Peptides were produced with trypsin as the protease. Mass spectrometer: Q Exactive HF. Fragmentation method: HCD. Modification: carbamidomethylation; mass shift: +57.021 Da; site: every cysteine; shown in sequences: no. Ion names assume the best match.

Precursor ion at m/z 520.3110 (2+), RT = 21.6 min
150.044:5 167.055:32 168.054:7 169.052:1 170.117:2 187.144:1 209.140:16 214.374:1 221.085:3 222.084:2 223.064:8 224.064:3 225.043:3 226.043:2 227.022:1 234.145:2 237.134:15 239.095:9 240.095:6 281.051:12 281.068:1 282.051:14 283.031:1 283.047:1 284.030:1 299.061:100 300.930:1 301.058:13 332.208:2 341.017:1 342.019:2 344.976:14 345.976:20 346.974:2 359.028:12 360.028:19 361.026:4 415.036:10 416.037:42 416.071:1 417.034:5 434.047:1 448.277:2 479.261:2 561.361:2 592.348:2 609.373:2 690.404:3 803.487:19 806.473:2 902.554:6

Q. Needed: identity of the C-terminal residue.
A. Residue: lysine (K).

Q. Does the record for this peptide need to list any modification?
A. Yes, modified as follows: hydroxyisobutyrylation on K6.

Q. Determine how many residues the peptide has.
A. 8 residues in total.

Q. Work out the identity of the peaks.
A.
209.140,a2
234.145,y2
237.134,b2
332.208,b3-H2O
448.277,y3
479.261,b4
561.361,y4
592.348,b5
690.404,y5
803.487,y6
806.473,b6
902.554,y7

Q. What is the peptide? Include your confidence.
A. HVLEIK[hydroxyisobutyryl]SK [good, 90%]

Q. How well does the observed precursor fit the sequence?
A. Theory gives m/z 520.3109; the error is then +0.1 ppm.

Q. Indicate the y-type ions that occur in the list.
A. y2, y3, y4, y5, y6 and y7.

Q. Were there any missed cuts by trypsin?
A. Missed cleavages: none.